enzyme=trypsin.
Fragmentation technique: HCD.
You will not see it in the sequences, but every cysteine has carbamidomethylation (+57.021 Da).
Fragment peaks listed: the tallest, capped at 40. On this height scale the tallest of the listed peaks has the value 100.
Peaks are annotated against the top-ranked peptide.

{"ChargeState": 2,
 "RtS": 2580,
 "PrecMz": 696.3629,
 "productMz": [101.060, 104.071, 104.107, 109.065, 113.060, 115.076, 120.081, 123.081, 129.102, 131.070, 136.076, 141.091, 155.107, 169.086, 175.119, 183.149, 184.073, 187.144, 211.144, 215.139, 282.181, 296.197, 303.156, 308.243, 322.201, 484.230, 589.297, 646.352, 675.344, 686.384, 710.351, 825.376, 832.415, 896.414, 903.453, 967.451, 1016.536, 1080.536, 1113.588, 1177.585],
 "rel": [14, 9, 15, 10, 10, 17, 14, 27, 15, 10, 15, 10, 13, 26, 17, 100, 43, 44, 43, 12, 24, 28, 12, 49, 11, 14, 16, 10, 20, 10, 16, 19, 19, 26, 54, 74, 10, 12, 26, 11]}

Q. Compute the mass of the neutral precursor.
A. 1390.711 Da, obtained as 2 × (m/z − 1.00728).

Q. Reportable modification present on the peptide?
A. Yes, report oxidation on M9.

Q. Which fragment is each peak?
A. y1 +R = 175.119 | y6 = 710.351 | y7 +D = 825.376 | y8 +A = 896.414 | y9 +A = 967.451 | y9++ = 484.230 | y10 +I = 1080.536 | y11 +P = 1177.585 | y11++ = 589.297 | b2 +TL = 215.139 | y6-CH4SO = 646.352 | y8-CH4SO = 832.415 | y9-CH4SO = 903.453 | y10-CH4SO = 1016.536 | y11-CH4SO = 1113.588 | a2 = 187.144 | int(PIA) = 282.181

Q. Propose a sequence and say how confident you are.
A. TLPIAADLM(ox)TSSR
Confidence: 99%

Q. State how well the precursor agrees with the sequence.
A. Theoretical m/z = 696.3636, thus error = -1.0 ppm.

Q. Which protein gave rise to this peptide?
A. Vitellogenin-2 (VTG2, P02845, Gallus gallus), residues 412 to 424; the same sequence is also encoded elsewhere (other genes: 1).

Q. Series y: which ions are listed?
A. y1, y6, y7, y8, y9, y10 and y11.